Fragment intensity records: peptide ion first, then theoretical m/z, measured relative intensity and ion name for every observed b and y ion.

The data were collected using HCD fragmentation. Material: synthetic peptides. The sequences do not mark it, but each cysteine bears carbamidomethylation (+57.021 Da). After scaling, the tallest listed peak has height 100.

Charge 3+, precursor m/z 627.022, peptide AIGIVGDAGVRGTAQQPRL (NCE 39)
132.102=16.00 "y1"
185.128=43.99 "b2"
242.150=58.98 "b3"
257.161=1.00 "y4++"
288.203=2.00 "y2"
355.234=5.00 "b4"
385.256=16.00 "y3"
513.314=4.00 "y4"
513.794=2.00 "y9++"
591.839=4.00 "y11++"
627.357=100.00 "y12++"
641.373=5.00 "y5"
684.871=5.00 "y13++"
712.410=6.00 "y6"
713.381=39.99 "y14++"
754.409=4.00 "b9"
762.916=56.01 "y15++"
813.458=4.00 "y7"
819.458=6.00 "y16++"
847.968=64.01 "y17++"
870.479=21.00 "y8"

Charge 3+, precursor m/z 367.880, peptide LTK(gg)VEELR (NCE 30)
175.119=35.01 "y1"
215.139=16.00 "b2"
288.203=64.99 "y2"
417.246=54.98 "y3"
444.251=7.00 "y6++"
457.277=12.00 "b3"
494.775=5.00 "y7++"
546.288=100.00 "y4"
556.345=1.00 "b4"
645.357=95.02 "y5"
887.495=2.00 "y6"

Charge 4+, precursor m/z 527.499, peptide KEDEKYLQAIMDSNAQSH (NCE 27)
156.077=85.99 "y1"
186.087=3.00 "y3++"
221.606=10.00 "y4++"
243.109=64.99 "y2"
278.627=4.00 "y5++"
322.143=5.00 "y6++"
345.510=5.00 "b8+++"
371.167=29.00 "y3"
373.172=11.00 "b3"
442.204=64.01 "y4"
453.732=8.00 "b7++"
502.214=10.00 "b4"
517.761=26.00 "b8++"
553.280=100.00 "b9++"
556.247=32.01 "y5"
609.822=96.00 "b10++"
630.309=9.00 "b5"
643.279=14.00 "y6"
675.342=29.00 "b11++"
732.856=71.00 "b12++"
758.306=13.00 "y7"
776.372=18.99 "b13++"
833.393=15.00 "b14++"
889.347=4.00 "y8"
906.457=7.00 "b7"
1034.515=5.00 "b8"
1105.552=5.00 "b9"

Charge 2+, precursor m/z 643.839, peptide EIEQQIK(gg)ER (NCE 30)
175.119=18.01 "y1"
243.134=24.00 "b2"
304.162=30.00 "y2"
372.177=10.00 "b3"
394.225=2.00 "y5++"
458.254=7.00 "y6++"
500.235=4.00 "b4"
522.775=10.00 "y7++"
546.299=100.00 "y3"
628.294=9.00 "b5"
659.383=72.02 "y4"
741.378=5.00 "b6"
787.442=71.00 "y5"
915.501=56.98 "y6"
983.516=2.00 "b7"
1044.543=68.02 "y7"

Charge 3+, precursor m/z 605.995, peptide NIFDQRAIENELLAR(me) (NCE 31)
189.135=3.00 "y1"
228.134=9.00 "b2"
260.172=2.00 "y2"
373.256=4.00 "y3"
375.203=1.00 "b3"
486.340=5.00 "y4"
599.849=2.00 "y10++"
615.382=2.00 "y5"
663.878=38.99 "y11++"
721.392=15.00 "y12++"
729.425=5.00 "y6"
794.926=100.00 "y13++"
845.426=1.00 "b7"
851.468=2.00 "y14++"
858.468=4.00 "y7"
971.552=1.00 "y8"
1042.589=2.00 "y9"

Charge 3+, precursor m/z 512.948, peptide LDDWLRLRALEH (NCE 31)
156.077=49.00 "y1"
229.118=9.00 "b2"
285.119=3.00 "y2"
344.145=5.00 "b3"
369.716=2.00 "y6++"
447.767=1.00 "y7++"
469.241=2.00 "y4"
504.309=3.00 "y8++"
534.801=6.00 "b8++"
570.320=2.00 "b9++"
597.349=24.00 "y9++"
626.862=8.00 "b10++"
654.862=39.99 "y10++"
691.383=100.00 "b11++"
712.376=95.02 "y11++"
799.410=2.00 "b6"
912.494=1.00 "b7"

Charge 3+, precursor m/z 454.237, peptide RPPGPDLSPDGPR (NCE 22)
254.161=5.00 "b2"
271.140=89.01 "y5++"
310.661=5.00 "b6++"
314.656=20.00 "y6++"
329.193=15.00 "y3"
367.203=32.01 "b7++"
408.235=6.00 "b4"
410.719=81.01 "b8++"
444.220=10.00 "y4"
477.238=2.00 "y9++"
541.273=100.00 "y5"
554.275=1.00 "y11++"
620.315=21.00 "b6"
628.305=18.99 "y6"
733.399=24.00 "b7"
741.389=3.00 "y7"
820.431=28.00 "b8"
856.416=1.00 "y8"

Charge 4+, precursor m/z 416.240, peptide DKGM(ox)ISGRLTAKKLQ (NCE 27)
147.076=8.00 "y1"
224.597=4.00 "b4++"
244.129=4.00 "b2"
260.160=4.00 "y2"
324.655=8.00 "b6++"
367.896=4.00 "y10+++"
388.255=8.00 "y3"
405.591=4.00 "y11+++"
448.186=32.01 "b4"
454.603=4.00 "y12+++"
468.266=4.00 "b13+++"
473.610=68.02 "y13+++"
505.961=8.00 "b14+++"
507.825=43.99 "y9++"
551.341=100.00 "y10++"
561.270=8.00 "b5"
607.883=39.99 "y11++"